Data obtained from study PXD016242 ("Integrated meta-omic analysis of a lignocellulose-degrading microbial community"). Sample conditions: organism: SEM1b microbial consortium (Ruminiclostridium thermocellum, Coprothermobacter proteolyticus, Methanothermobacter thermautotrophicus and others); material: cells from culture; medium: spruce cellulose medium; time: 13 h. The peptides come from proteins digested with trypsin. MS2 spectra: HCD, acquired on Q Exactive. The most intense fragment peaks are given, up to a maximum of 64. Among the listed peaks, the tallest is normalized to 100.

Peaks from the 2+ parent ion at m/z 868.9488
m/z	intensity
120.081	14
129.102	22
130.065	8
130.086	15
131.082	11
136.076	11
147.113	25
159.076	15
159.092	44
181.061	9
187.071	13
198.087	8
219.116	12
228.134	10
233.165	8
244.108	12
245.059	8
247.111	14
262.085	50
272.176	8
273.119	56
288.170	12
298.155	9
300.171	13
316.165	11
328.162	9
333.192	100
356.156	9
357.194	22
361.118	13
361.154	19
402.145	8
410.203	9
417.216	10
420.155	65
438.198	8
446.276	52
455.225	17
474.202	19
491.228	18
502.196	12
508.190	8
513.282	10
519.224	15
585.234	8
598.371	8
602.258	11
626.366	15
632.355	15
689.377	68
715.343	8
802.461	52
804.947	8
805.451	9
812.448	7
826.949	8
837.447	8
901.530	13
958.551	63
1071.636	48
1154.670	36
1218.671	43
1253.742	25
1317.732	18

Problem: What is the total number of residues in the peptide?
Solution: Residues: 15.

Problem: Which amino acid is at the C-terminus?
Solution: Lysine (K).

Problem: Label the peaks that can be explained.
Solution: y1 +K at 147.113 | y2 +W at 333.192 | y3 +L at 446.276 | y4 +W at 632.355 | y5 +G at 689.377 | y6 +I at 802.461 | y7 +V at 901.530 | y8 +G at 958.551 | y9 +L at 1071.636 | y10 +M(ox) at 1218.671 | y11 +V at 1317.732 | b2 +SA at 159.076 | b3 +N at 273.119 | b4 +M(ox) at 420.155 | b5 +V at 519.224 | y1-H2O at 129.102 | y1-NH3 at 130.086 | y2-NH3 at 316.165 | y10-CH4SO at 1154.670 | y11-CH4SO at 1253.742 | b4-CH4SO at 356.156 | b4-H2O at 402.145 | b5-CH4SO at 455.225 | b5-NH3 at 502.196 | b6-CH4SO at 602.258 | b7-CH4SO at 715.343 | a2 at 131.082 | a5 at 491.228 | internal M(ox)V-CO at 219.116 | internal GW at 244.108 | internal M(ox)V at 247.111 | internal NM(ox) at 262.085 | internal WL-CO at 272.176 | internal WL at 300.171 | internal IGW at 357.194 | internal NM(ox)V at 361.154 | internal VM(ox)LG at 417.216 | internal NM(ox)VM(ox) at 508.190 | W immonium at 159.092

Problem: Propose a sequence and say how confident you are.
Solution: SANM(ox)VM(ox)LGVIGWLWK [99%]

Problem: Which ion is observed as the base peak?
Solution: The m/z 333.192 peak is y2, meaning the last 2 residues (WK), charge 1+.

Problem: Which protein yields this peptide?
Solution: Ketoisovalerate oxidoreductase subunit VorA (VOR) (2-oxoisovalerate oxidoreductase alpha chain) (2-oxoisovalerateferredoxin reductase subunit alpha) (COPRO5265_0787, B5Y8N7, Coprothermobacter proteolyticus), residues 126 to 140.

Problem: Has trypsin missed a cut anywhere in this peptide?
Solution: None were missed.